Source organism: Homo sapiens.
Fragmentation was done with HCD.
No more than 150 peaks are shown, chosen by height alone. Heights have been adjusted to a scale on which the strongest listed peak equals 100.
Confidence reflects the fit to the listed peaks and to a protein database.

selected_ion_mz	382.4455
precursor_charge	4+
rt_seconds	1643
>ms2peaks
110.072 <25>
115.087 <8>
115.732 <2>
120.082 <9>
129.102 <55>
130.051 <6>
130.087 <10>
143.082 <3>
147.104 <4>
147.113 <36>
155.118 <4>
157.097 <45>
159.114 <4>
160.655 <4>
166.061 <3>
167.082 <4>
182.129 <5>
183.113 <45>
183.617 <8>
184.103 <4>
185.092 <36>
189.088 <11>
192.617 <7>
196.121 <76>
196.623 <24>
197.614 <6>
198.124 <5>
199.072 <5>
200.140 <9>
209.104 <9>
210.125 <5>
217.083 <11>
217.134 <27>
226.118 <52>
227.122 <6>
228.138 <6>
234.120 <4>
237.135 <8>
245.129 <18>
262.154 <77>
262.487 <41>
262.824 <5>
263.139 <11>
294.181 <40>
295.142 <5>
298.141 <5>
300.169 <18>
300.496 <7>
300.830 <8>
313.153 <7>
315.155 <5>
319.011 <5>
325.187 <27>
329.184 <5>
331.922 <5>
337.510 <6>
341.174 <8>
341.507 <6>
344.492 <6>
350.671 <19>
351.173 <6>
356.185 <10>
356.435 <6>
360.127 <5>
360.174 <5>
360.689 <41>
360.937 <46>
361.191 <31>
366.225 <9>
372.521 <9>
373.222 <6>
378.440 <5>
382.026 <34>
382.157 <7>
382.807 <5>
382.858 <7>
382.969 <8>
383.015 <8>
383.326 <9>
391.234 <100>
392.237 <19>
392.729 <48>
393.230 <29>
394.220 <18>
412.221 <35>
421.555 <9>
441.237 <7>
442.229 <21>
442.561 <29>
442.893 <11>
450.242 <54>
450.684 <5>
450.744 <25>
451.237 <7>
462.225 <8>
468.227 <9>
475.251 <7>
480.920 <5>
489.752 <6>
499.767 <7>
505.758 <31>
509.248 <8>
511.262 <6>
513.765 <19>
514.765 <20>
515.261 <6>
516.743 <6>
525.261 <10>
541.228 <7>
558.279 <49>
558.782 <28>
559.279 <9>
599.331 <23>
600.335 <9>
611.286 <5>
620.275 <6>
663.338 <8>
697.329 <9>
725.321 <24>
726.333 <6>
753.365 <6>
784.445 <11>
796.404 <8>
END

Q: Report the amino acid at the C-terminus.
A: The residue is lysine (K).

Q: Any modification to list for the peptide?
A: None.

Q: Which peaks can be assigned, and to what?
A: y1 (147.113), y2 (294.181), y3 (391.234), y3(2+) (196.121), y5 (599.331), y5(2+) (300.169), y7 (784.445), y7(2+) (392.729), y7(3+) (262.154), y8(2+) (450.242), y8(3+) (300.496), y9(2+) (514.765), y10(2+) (558.279), y10(3+) (372.521), y13(4+) (360.689), b2 (185.092), b3 (313.153), b4 (412.221), y1-H2O (129.102), y1-NH3 (130.087), y3-H2O (373.222), y4-NH3 (511.262), y8-H2O(2+) (441.237), y9-H2O(2+) (505.758), y12-NH3(2+) (663.338), b2-H2O (167.082), b3-H2O (295.142), b7-H2O (725.321), a2 (157.097), SE-CO internal (189.088), PQ-CO internal (198.124), SE-H2O internal (199.072), KA internal (200.140), AH internal (209.104), SE internal (217.083), PF-CO internal (217.134), PQ internal (226.118), PF internal (245.129), PQV internal (325.187), GKAH internal (394.220), imm(H) (110.072), imm(F) (120.082), y3(2+)+i (196.623), PQ internal+i (227.122), y7(3+)+i (262.487), y7(3+)+2i (262.824), y13(4+)+i (360.937), y13(4+)+2i (361.191), y3+i (392.237), y7(2+)+i (393.230), y8(2+)+i (450.744), y10(2+)+i (558.782), y10(2+)+2i (559.279), y5+i (600.335)

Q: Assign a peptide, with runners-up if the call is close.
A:
  SPQVSEDGKAHPFK	99%